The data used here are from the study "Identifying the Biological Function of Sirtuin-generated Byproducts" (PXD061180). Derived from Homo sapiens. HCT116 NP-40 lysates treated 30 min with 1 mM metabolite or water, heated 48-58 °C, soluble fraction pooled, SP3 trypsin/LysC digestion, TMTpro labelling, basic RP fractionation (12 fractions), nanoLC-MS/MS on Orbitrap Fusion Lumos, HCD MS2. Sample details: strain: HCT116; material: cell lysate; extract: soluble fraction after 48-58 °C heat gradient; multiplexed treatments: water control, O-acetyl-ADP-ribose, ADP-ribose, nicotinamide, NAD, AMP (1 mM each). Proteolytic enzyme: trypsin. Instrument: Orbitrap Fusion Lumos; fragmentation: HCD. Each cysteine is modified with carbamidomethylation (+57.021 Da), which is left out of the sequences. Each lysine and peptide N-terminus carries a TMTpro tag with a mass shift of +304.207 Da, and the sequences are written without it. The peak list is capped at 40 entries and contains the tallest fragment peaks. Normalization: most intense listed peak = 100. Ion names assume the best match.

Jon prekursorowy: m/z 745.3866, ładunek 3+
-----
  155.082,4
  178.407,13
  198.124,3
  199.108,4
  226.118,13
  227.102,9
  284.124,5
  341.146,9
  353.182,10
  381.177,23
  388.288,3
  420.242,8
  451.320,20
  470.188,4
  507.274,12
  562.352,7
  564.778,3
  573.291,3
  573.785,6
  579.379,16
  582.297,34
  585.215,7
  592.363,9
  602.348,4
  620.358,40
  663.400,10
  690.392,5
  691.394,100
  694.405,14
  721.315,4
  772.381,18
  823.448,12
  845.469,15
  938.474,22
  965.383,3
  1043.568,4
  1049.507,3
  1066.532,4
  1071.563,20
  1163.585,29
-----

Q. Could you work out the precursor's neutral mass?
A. 2233.138 Da, from (m/z − 1.00728) × 3.

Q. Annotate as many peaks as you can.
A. y1 +K at 451.320, y2 +Q at 579.379, y3 +D at 694.405, y4 +E at 823.448, y5 +D at 938.474, y6 +Q at 1066.532, y7 +P at 1163.585, y7²⁺ at 582.297, y11²⁺ at 772.381, b1 +D at 420.242, b2 +S at 507.274, b3 +L at 620.358, b4 +A at 691.394, b6 +PG at 845.469, b8 +PE at 1071.563, y2-NH3 at 562.352, y6-NH3 at 1049.507, y7-H2O²⁺ at 573.291, y7-NH3²⁺ at 573.785, b3-H2O at 602.348, a3 at 592.363, a4 at 663.400, a8 at 1043.568, internal PG at 155.082, internal PQ-CO at 198.124, internal PE-CO at 199.108, internal PQ at 226.118, internal PE at 227.102, internal GPE at 284.124, internal PQD at 341.146, internal PGPE at 381.177, internal EPQD at 470.188, internal PQDED at 585.215

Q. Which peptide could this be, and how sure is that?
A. DSLAPGPEPQDEDQK
Probability correct: 0.99

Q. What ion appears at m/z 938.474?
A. The m/z 938.474 peak is y5, meaning the last 5 residues (DEDQK), charge 1+.